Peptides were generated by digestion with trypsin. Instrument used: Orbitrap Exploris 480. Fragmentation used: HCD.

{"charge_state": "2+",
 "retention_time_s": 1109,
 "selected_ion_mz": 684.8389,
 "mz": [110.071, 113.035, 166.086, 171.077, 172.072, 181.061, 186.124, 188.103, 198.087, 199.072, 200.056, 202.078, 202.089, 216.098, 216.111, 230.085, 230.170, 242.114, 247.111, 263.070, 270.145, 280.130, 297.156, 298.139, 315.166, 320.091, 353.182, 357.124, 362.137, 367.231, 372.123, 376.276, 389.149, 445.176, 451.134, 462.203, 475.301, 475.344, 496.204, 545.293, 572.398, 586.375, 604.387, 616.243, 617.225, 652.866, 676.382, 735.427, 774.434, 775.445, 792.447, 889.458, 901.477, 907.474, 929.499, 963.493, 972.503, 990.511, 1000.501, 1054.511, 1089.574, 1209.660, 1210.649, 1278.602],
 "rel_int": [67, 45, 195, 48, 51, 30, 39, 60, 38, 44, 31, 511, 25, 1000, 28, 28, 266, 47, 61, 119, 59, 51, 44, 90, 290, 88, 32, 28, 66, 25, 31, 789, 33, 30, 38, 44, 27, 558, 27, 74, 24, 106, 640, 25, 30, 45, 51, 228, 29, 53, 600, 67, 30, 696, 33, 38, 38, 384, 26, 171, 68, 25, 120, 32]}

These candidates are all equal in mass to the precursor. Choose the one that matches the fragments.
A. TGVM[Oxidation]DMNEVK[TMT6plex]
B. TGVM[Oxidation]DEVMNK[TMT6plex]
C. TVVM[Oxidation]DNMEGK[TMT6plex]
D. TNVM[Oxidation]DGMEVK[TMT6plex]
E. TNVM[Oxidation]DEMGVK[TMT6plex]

D, which is TNVM[Oxidation]DGMEVK[TMT6plex].

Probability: 99%
Explained peaks: y(1) at 376.276, y(2) at 475.344, y(3) at 604.387, y(4) at 735.427, y(5) at 792.447, y(6) at 907.474, y(7) at 1054.511, b(2) at 216.098, b(3) at 315.166, b(4) at 462.203, y(3)-H2O at 586.375, y(5)-H2O at 774.434, y(6)-H2O at 889.458, y(7)-CH4SO at 990.511, y(8)-CH4SO at 1089.574, b(2)-H2O at 198.087, b(2)-NH3 at 199.072, b(3)-H2O at 297.156, b(3)-NH3 at 298.139, b(4)-NH3 at 445.176, b(6)-H2O at 616.243, b(6)-NH3 at 617.225, a(2) at 188.103, internal-VM[Oxidation] at 247.111, internal-M[Oxidation]D at 263.070, internal-M[Oxidation]DG at 320.091, internal-VM[Oxidation]D at 362.137, internal-M[Oxidation]DGM at 451.134, cleaved tag at 230.170